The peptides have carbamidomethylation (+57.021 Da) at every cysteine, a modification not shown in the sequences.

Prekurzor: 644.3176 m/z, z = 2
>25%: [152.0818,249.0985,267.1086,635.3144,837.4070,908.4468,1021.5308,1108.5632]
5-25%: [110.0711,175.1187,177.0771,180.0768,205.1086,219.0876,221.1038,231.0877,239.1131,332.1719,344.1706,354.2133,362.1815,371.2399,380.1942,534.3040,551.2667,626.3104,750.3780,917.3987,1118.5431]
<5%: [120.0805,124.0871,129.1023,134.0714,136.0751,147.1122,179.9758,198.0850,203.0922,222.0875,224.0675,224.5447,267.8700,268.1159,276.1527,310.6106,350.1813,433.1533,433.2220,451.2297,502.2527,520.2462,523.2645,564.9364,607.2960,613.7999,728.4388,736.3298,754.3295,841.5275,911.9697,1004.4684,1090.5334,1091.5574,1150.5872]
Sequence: (+42.01)-HSLASSEYPVR
Certainty: 99%
Other contenders: none
Formula: C56H86N16O19
Monoisotopic mass: 1286.6255 Da
Precursor mass error: -3.8 ppm
Protein match: Galactokinase (GALK1, P51570)
Protein positions: 229-239
Protein's organism: Homo sapiens
Annotation: 175.12 is y1+, 371.24 is y3+, 534.30 is y4+, 750.38 is y6+, 837.41 is y7+, 908.45 is y8+, 1021.53 is y9+, 1108.56 is y10+, 180.08 is b1+, 267.11 is b2+, 380.19 is b3+, 451.23 is b4+, 754.33 is b7+, 917.40 is b8+, 354.21 is y3-NH3+, 249.10 is b2-H2O+, 362.18 is b3-H2O+, 433.22 is b4-H2O+, 520.25 is b5-H2O+, 736.33 is b7-H2O+, 152.08 is a1+, 239.11 is a2+, 635.31 is prec-H2O++, 110.07 is H immonium, 136.08 is Y immonium

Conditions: Source organism: Homo sapiens. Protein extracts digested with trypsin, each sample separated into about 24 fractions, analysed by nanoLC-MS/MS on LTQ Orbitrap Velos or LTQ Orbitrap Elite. Digestion of the proteins employed trypsin. These are HCD spectra.